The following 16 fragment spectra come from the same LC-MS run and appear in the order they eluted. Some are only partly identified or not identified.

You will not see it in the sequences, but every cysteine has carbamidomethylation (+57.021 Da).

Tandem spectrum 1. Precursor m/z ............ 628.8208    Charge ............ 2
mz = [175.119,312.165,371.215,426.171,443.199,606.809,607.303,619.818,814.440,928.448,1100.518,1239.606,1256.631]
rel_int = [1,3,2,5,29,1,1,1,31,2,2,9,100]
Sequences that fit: {"RGNDPLTSSPGR": 0.90}
Chemical formula: C50H85N19O19
What each peak is: 175.119 is y_1 | 312.165 is y_3-NH3 | 426.171 is b_4-NH3 | 443.199 is b_4 | 619.818 is precursor-H2O 2+ | 814.440 is y_8 | 928.448 is b_9 | 1100.518 is y_11 | 1256.631 is precursor

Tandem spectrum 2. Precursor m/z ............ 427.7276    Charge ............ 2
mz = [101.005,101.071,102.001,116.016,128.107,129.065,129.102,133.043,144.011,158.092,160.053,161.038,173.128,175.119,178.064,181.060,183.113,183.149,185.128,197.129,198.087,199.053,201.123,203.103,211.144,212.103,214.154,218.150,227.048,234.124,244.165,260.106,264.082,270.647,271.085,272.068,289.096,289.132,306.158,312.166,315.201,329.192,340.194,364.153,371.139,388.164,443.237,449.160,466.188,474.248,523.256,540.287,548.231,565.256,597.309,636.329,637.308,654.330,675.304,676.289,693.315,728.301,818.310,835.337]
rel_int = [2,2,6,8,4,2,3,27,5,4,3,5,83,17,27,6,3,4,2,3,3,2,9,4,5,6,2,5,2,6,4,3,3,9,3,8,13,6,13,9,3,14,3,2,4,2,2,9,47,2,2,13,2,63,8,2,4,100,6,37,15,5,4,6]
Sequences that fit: {"SINGHQAK": 0.30, "EKGPGPNR": 0.15, "other": 0.55}
What each peak is for the leading candidate: 101.071 is immonium Q | 129.102 is y_1-H2O | 173.128 is a_2 | 183.113 is b_2-H2O | 201.123 is b_2 | 218.150 is y_2 | 270.647 is y_5 2+ | 523.256 is y_5-NH3 | 540.287 is y_5 | 637.308 is b_6 | 654.330 is y_6

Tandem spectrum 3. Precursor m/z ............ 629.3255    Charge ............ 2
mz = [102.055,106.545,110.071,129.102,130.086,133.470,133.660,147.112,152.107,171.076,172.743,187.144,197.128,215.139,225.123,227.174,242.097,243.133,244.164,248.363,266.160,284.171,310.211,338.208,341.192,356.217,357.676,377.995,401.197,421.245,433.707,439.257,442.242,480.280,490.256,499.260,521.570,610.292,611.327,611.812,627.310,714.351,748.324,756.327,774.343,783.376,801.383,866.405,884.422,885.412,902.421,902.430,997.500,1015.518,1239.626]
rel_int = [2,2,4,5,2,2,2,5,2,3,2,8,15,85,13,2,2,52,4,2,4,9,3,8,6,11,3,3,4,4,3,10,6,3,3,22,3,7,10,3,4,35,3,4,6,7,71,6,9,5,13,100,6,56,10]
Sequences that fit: {"ELLTSSQGTGHK": 0.99}
Chemical formula: C52H88N16O20
What each peak is: 102.055 is a_1 | 110.071 is immonium H | 129.102 is y_1-H2O | 130.086 is y_1-NH3 | 147.112 is y_1 | 215.139 is a_2 | 225.123 is b_2-H2O | 227.174 is internal LL | 243.133 is b_2 | 266.160 is y_2-H2O | 284.171 is y_2 | 338.208 is b_3-H2O | 341.192 is y_3 | 356.217 is b_3 | 357.676 is y_7 2+ | 401.197 is y_8 2+ | 439.257 is b_4-H2O | 442.242 is y_4 | 499.260 is y_5 | 610.292 is y_6-NH3 | 714.351 is y_7 | 783.376 is y_8-H2O | 801.383 is y_8 | 884.422 is y_9-H2O | 885.412 is y_9-NH3 | 902.430 is y_9 | 997.500 is y_10-H2O | 1015.518 is y_10

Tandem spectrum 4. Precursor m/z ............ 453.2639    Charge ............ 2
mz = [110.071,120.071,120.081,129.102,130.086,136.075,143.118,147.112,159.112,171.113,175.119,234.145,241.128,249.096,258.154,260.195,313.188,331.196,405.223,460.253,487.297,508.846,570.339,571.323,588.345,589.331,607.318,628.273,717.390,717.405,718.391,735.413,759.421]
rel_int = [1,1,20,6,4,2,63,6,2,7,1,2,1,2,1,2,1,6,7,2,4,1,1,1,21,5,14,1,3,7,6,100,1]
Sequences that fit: {"GIFTRPSK": 0.99}
Chemical formula: C41H68N12O11
What each peak is: 120.081 is immonium F | 129.102 is y_1-H2O | 130.086 is y_1-NH3 | 143.118 is a_2 | 147.112 is y_1 | 171.113 is b_2 | 234.145 is y_2 | 258.154 is internal TR | 313.188 is y_3-H2O | 331.196 is y_3 | 405.223 is internal FTR | 487.297 is y_4 | 570.339 is y_5-H2O | 571.323 is y_5-NH3 | 588.345 is y_5 | 717.405 is y_6-H2O | 718.391 is y_6-NH3 | 735.413 is y_6

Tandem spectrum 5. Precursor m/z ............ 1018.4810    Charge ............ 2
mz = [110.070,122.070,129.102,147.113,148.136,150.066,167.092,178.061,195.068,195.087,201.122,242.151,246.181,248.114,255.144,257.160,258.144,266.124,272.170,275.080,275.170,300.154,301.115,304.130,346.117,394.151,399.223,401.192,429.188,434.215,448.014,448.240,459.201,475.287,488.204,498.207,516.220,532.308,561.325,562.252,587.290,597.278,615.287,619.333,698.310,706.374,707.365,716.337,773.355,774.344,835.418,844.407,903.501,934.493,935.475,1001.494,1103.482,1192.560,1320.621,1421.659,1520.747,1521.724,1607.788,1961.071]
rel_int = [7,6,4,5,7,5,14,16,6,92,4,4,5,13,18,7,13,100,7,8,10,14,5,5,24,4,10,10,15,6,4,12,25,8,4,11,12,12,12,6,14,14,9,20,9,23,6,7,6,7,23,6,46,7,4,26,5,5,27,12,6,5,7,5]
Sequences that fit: {"GHAYSVTGAEEVESSGSLQK": 0.99}
Chemical formula: C85H134N24O34
What each peak is: 110.070 is immonium H | 129.102 is y_1-H2O | 147.113 is y_1 | 167.092 is a_2 | 195.087 is b_2 | 201.122 is internal VT | 242.151 is internal LQ | 248.114 is b_3-H2O | 257.160 is y_2-H2O | 258.144 is y_2-NH3 | 266.124 is b_3 | 275.170 is y_2 | 401.192 is a_4 | 429.188 is b_4 | 459.201 is internal HAYS | 475.287 is y_4 | 498.207 is b_5-H2O | 516.220 is b_5 | 532.308 is y_5 | 587.290 is a_6 | 597.278 is b_6-H2O | 615.287 is b_6 | 619.333 is y_6 | 706.374 is y_7 | 716.337 is b_7 | 773.355 is b_8 | 835.418 is y_8 | 844.407 is b_9 | 934.493 is y_9 | 1192.560 is y_11 | 1320.621 is y_13 | 1421.659 is y_14 | 1520.747 is y_15 | 1607.788 is y_16

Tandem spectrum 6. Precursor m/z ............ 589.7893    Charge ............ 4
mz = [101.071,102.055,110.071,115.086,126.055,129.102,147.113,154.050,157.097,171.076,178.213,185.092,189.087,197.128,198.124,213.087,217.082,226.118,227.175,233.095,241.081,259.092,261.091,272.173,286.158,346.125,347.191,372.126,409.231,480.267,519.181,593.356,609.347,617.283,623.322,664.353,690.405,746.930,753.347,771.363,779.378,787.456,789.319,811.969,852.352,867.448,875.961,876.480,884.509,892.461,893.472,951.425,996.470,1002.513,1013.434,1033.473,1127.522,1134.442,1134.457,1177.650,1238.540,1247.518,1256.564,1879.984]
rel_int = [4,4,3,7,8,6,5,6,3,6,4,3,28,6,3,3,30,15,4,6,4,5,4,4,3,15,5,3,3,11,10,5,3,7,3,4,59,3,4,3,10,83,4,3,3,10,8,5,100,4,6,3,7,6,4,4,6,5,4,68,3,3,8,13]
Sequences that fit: {"SEEMEEENRIPQPPPIAHPR": 0.99}
Chemical formula: C100H158N30O34S
What each peak is: 101.071 is immonium Q | 102.055 is immonium E | 110.071 is immonium H | 189.087 is a_2 | 198.124 is internal PQ-CO | 217.082 is b_2 | 226.118 is internal PQ | 233.095 is internal EM-CO | 241.081 is internal EE-H2O | 259.092 is internal EE | 261.091 is internal EM | 272.173 is y_2 | 346.125 is b_3 | 409.231 is y_3 | 480.267 is y_4 | 593.356 is y_5 | 690.405 is y_6 | 746.930 is y_13 2+ | 787.456 is y_7 | 867.448 is y_15-NH3 2+ | 875.961 is y_15 2+ | 884.509 is y_8 | 1134.442 is b_9 | 1247.518 is b_10 | 1879.984 is y_16

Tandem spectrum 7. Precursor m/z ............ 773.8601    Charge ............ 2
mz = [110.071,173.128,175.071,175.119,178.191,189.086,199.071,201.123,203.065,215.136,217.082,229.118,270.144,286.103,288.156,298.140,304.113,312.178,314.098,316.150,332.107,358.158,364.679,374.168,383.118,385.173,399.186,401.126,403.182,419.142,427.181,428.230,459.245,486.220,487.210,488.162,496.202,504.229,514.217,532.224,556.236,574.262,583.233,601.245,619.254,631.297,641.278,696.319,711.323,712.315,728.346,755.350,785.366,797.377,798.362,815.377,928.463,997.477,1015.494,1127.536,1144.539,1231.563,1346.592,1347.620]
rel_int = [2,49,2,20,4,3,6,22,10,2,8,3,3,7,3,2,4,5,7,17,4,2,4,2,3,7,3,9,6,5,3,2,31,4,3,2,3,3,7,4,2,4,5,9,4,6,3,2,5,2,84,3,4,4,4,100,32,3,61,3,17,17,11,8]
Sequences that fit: {"SLDSESISPGDFHR": 0.99}
Chemical formula: C65H99N19O25
What each peak is: 110.071 is immonium H | 173.128 is a_2 | 175.071 is internal DS-CO | 175.119 is y_1 | 189.086 is internal SE-CO | 199.071 is internal SE-H2O | 201.123 is b_2 | 203.065 is internal DS | 217.082 is internal SE | 229.118 is internal LD | 286.103 is internal SES-H2O | 288.156 is a_3 | 298.140 is b_3-H2O | 304.113 is internal SES | 312.178 is y_2 | 314.098 is internal DSE-H2O | 316.150 is b_3 | 332.107 is internal DSE | 385.173 is b_4-H2O | 399.186 is y_7-H2O 2+ | 403.182 is b_4 | 419.142 is internal DSES | 459.245 is y_3 | 504.229 is a_5 | 514.217 is b_5-H2O | 532.224 is b_5 | 601.245 is b_6-H2O | 619.254 is b_6 | 631.297 is y_5 | 711.323 is y_6-NH3 | 728.346 is y_6 | 815.377 is y_7 | 928.463 is y_8 | 997.477 is y_9-H2O | 1015.494 is y_9 | 1144.539 is y_10 | 1231.563 is y_11 | 1346.592 is y_12

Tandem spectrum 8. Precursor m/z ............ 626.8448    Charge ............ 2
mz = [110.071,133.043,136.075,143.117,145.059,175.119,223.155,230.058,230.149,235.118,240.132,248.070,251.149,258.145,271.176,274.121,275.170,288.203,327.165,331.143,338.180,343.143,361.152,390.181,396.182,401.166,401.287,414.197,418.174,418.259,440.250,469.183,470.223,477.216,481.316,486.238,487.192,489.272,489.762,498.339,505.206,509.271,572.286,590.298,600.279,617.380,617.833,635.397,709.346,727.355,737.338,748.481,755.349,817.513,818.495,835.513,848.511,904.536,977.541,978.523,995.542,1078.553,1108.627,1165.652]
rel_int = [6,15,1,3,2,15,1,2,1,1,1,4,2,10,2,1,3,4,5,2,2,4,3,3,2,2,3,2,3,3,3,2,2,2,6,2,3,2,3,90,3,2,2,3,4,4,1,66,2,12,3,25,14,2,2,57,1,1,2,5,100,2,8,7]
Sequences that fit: {"SGICSLHPLLR": 0.99}
Chemical formula: C54H93N17O15S
What each peak is: 110.071 is immonium H | 133.043 is immonium C(cam) | 145.059 is b_2 | 175.119 is y_1 | 223.155 is internal LH-CO | 230.058 is internal CS-H2O | 230.149 is a_3 | 235.118 is internal HP | 240.132 is b_3-H2O | 248.070 is internal CS | 251.149 is internal LH | 258.145 is b_3 | 271.176 is y_2-NH3 | 274.121 is internal IC | 288.203 is y_2 | 331.143 is internal GIC | 338.180 is internal SLH | 343.143 is internal ICS-H2O | 361.152 is internal ICS | 390.181 is a_4 | 401.287 is y_3 | 418.174 is b_4 | 418.259 is y_7 2+ | 481.316 is y_4-NH3 | 487.192 is b_5-H2O | 489.272 is y_8-H2O 2+ | 489.762 is y_8-NH3 2+ | 498.339 is y_4 | 505.206 is b_5 | 600.279 is b_6-H2O | 617.833 is precursor-H2O 2+ | 635.397 is y_5 | 727.355 is a_7 | 737.338 is b_7-H2O | 748.481 is y_6 | 755.349 is b_7 | 818.495 is y_7-NH3 | 835.513 is y_7 | 977.541 is y_8-H2O | 978.523 is y_8-NH3 | 995.542 is y_8 | 1108.627 is y_9 | 1165.652 is y_10

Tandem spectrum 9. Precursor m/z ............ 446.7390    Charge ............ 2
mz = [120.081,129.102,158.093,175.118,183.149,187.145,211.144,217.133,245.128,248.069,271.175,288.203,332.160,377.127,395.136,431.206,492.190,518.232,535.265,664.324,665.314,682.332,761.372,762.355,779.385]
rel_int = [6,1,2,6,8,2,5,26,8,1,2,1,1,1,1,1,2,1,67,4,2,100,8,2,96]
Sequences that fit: {"LPFSCLR": 0.99}
Chemical formula: C40H65N11O10S
What each peak is: 120.081 is immonium F | 158.093 is y_1-NH3 | 175.118 is y_1 | 183.149 is a_2 | 211.144 is b_2 | 217.133 is internal PF-CO | 245.128 is internal PF | 248.069 is internal SC | 271.175 is y_2-NH3 | 288.203 is y_2 | 332.160 is internal PFS | 377.127 is internal FSC-H2O | 395.136 is internal FSC | 431.206 is y_3-NH3 | 492.190 is internal PFSC | 535.265 is y_4 | 664.324 is y_5-H2O | 682.332 is y_5 | 761.372 is y_6-H2O | 762.355 is y_6-NH3 | 779.385 is y_6

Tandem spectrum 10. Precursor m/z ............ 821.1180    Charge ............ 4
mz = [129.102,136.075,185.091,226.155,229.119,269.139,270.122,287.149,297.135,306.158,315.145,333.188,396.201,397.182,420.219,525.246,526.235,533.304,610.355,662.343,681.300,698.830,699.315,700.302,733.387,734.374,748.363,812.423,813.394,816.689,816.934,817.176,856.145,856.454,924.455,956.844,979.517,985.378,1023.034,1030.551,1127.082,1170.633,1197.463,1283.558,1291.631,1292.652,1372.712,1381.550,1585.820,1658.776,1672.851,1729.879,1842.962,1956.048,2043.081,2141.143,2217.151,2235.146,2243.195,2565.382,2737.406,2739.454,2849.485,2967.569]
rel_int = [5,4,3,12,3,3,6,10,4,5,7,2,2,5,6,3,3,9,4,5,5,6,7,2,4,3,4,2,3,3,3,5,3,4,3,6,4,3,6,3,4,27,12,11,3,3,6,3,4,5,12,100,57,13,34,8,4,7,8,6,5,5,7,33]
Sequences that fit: {"NAQFKPHTDEDLVYLEPSPDFCEQDMR": 0.90}
Chemical formula: C142H209N37O49S2
What each peak is: 136.075 is immonium Y | 306.158 is y_2 | 698.830 is b_12 2+ | 748.363 is b_13 2+ | 924.455 is b_8 | 985.378 is y_7 | 1197.463 is y_9 | 1283.558 is b_11 | 1381.550 is y_11 | 1658.776 is b_14

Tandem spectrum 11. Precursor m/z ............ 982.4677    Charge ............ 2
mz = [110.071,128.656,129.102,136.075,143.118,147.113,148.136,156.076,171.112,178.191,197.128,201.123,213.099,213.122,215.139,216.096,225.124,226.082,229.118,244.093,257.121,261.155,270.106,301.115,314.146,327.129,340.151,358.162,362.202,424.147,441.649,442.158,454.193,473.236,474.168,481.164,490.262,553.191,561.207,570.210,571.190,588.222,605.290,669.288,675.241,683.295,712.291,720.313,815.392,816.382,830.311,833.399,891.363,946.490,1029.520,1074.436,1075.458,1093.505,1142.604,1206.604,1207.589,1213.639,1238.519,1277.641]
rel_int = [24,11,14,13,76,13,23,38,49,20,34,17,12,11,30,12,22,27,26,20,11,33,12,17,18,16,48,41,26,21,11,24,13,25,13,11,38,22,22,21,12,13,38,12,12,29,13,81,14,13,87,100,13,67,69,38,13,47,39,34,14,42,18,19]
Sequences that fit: {"AVENGSEALM[+15.9949]ILDDQTNK": 0.99}
Chemical formula: C80H134N22O33S
What each peak is: 129.102 is y_1-H2O | 143.118 is a_2 | 147.113 is y_1 | 171.112 is b_2 | 261.155 is y_2 | 301.115 is internal ENG | 362.202 is y_3 | 454.193 is b_5-NH3 | 473.236 is y_4-NH3 | 490.262 is y_4 | 605.290 is y_5 | 669.288 is b_7-H2O | 720.313 is y_6 | 815.392 is y_7-H2O | 816.382 is y_7-NH3 | 833.399 is y_7 | 946.490 is y_8 | 1029.520 is y_9-CH4SO | 1142.604 is y_10-CH4SO | 1206.604 is y_10 | 1213.639 is y_11-CH4SO | 1277.641 is y_11

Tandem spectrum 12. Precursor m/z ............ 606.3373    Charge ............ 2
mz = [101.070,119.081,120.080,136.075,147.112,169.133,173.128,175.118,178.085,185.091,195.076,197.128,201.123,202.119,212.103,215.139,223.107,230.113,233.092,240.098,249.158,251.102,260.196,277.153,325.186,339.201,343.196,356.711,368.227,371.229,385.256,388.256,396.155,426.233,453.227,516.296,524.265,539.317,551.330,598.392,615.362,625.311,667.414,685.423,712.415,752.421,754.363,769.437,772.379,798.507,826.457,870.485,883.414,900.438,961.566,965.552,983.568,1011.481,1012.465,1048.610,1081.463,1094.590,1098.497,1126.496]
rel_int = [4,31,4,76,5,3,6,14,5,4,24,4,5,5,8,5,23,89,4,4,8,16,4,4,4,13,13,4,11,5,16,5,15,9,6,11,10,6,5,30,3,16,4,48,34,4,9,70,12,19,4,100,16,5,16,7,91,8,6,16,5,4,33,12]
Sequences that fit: {"YSYLSPLQIK": 0.99}
Chemical formula: C58H90N12O16
What each peak is: 101.070 is immonium Q | 136.075 is immonium Y | 147.112 is y_1 | 223.107 is a_2 | 233.092 is b_2-H2O | 251.102 is b_2 | 260.196 is y_2 | 339.201 is internal PLQ | 371.229 is y_3-NH3 | 388.256 is y_3 | 396.155 is b_3-H2O | 426.233 is internal SPLQ | 516.296 is y_9-NH3 2+ | 598.392 is y_5 | 667.414 is y_6-H2O | 685.423 is y_6 | 798.507 is y_7 | 961.566 is y_8 | 1048.610 is y_9

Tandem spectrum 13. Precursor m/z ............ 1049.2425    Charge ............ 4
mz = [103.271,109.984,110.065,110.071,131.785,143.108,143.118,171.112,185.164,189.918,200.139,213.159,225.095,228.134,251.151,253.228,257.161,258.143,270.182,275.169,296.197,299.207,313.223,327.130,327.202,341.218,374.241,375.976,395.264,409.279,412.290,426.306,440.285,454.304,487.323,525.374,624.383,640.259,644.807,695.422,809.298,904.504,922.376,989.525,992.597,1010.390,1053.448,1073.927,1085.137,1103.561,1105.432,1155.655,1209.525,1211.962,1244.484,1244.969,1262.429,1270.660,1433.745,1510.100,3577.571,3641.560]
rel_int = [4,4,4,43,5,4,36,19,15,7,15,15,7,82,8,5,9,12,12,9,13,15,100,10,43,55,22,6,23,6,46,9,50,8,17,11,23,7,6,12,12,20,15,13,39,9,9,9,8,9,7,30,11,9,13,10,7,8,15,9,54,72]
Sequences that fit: {"LGGIVLPNDGQCHLENNM[+15.9949]YTMSHYYDYPSIAHLVQK": 0.45, "LGGIVLPNDGQCHLENNMYTM[+15.9949]SHYYDYPSIAHLVQK": 0.45}
What each peak is for the leading candidate: 110.071 is immonium H | 143.118 is a_2 | 171.112 is b_2 | 185.164 is internal IV-CO | 200.139 is a_3 | 213.159 is internal IV | 228.134 is b_3 | 251.151 is internal HL | 257.161 is y_2-H2O | 258.143 is y_2-NH3 | 270.182 is internal GIV | 275.169 is y_2 | 313.223 is a_4 | 327.130 is internal PND | 327.202 is internal GGIV | 341.218 is b_4 | 374.241 is y_3 | 412.290 is a_5 | 440.285 is b_5 | 487.323 is y_4 | 624.383 is y_5 | 695.422 is y_6 | 992.597 is y_9 | 1155.655 is y_10 | 1270.660 is y_11 | 1433.745 is y_12 | 3577.571 is y_30-CH4SO | 3641.560 is y_30

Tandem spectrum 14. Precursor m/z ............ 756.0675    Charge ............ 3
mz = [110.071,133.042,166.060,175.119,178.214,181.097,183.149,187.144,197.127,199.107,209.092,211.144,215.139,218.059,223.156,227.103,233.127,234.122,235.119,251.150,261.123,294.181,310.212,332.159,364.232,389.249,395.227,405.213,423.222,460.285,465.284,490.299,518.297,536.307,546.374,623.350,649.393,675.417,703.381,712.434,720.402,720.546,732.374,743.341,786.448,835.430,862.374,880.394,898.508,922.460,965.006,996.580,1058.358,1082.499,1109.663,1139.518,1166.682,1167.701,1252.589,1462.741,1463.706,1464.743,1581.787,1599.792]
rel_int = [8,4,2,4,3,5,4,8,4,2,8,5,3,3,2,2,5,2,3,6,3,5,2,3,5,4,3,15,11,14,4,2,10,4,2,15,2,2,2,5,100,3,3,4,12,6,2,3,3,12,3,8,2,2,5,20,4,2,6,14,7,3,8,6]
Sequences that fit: {"EPLTIIHPLLGCSDPYALTR": 0.99}
Chemical formula: C102H164N26O30S
What each peak is: 110.071 is immonium H | 133.042 is immonium C(cam) | 175.119 is y_1 | 183.149 is internal PL-CO | 187.144 is internal LT-CO | 197.127 is internal LT-H2O | 199.107 is a_2 | 209.092 is b_2-H2O | 211.144 is internal PL | 215.139 is internal LT | 218.059 is internal GC | 223.156 is internal IH-CO | 227.103 is b_2 | 233.127 is internal PY-CO | 235.119 is internal HP | 251.150 is internal IH | 261.123 is internal PY | 332.159 is internal PYA | 364.232 is internal IIH | 389.249 is y_3 | 423.222 is b_4-H2O | 460.285 is y_4 | 465.284 is internal TIIH | 536.307 is b_5-H2O | 623.350 is y_5 | 649.393 is b_6-H2O | 675.417 is internal PLTIIH | 703.381 is y_6-NH3 | 720.402 is y_6 | 786.448 is b_7-H2O | 835.430 is y_7 | 922.460 is y_8 | 996.580 is b_9-H2O | 1082.499 is y_9 | 1109.663 is b_10-H2O | 1139.518 is y_10 | 1166.682 is b_11-H2O | 1252.589 is y_11 | 1462.741 is y_13 | 1581.787 is y_14-H2O | 1599.792 is y_14

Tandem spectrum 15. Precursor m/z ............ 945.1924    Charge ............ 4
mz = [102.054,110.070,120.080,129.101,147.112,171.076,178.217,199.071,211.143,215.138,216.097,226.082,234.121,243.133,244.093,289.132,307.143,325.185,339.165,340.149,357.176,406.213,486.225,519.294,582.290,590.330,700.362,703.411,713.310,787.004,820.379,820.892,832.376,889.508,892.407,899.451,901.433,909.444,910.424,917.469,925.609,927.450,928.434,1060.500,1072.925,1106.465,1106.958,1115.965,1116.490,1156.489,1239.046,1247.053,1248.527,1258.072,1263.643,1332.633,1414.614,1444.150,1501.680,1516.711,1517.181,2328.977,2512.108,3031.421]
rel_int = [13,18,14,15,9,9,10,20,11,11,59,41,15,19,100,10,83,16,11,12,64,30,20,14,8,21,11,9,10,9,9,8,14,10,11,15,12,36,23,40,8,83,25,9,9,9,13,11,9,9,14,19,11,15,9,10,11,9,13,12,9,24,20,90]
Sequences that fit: {"NELENFPLNTIQHCQAVMHSCSYDSVLALVCK": 0.90}
Chemical formula: C161H253N45O52S4
What each peak is: 102.054 is immonium E | 110.070 is immonium H | 120.080 is immonium F | 129.101 is y_1-H2O | 147.112 is y_1 | 211.143 is internal PL | 215.138 is internal TI | 216.097 is a_2 | 226.082 is b_2-H2O | 243.133 is internal EL | 244.093 is b_2 | 289.132 is y_2-H2O | 307.143 is y_2 | 325.185 is internal PLN | 339.165 is b_3-H2O | 340.149 is b_3-NH3 | 357.176 is b_3 | 406.213 is y_3 | 486.225 is b_4 | 519.294 is y_4 | 590.330 is y_5 | 703.411 is y_6 | 889.508 is y_8 | 1247.053 is y_21 2+ | 1501.680 is y_13 | 3031.421 is y_26

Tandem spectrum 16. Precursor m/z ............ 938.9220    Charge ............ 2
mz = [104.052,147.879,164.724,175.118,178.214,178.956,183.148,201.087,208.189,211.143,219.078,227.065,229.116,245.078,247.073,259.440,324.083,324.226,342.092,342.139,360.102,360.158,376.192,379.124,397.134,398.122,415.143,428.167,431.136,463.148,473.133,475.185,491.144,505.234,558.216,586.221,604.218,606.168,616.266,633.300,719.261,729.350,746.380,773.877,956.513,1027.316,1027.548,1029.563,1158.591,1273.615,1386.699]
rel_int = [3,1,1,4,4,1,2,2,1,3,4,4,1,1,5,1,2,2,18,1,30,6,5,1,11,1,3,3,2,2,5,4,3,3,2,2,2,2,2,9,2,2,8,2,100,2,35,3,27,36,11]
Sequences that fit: {"EDDMLDMAPLLQENSR": 0.99}
Chemical formula: C76H125N21O30S2
What each peak is: 104.052 is immonium M | 175.118 is y_1 | 183.148 is internal PL-CO | 211.143 is internal PL | 219.078 is internal DM-CO | 227.065 is b_2-H2O | 229.116 is internal LD | 245.078 is b_2 | 247.073 is internal DM | 324.226 is internal PLL | 342.092 is b_3-H2O | 360.102 is b_3 | 360.158 is internal DML | 376.192 is y_3 | 463.148 is a_4 | 473.133 is b_4-H2O | 475.185 is internal DDML | 491.144 is b_4 | 505.234 is y_4 | 586.221 is b_5-H2O | 604.218 is b_5 | 616.266 is y_5-NH3 | 633.300 is y_5 | 719.261 is b_6 | 729.350 is y_6-NH3 | 746.380 is y_6 | 956.513 is y_8 | 1027.548 is y_9 | 1158.591 is y_10 | 1273.615 is y_11 | 1386.699 is y_12

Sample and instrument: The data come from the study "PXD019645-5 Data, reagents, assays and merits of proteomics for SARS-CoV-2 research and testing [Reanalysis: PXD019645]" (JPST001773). Proteolysis was carried out with trypsin. Data were collected on Orbitrap Fusion Lumos.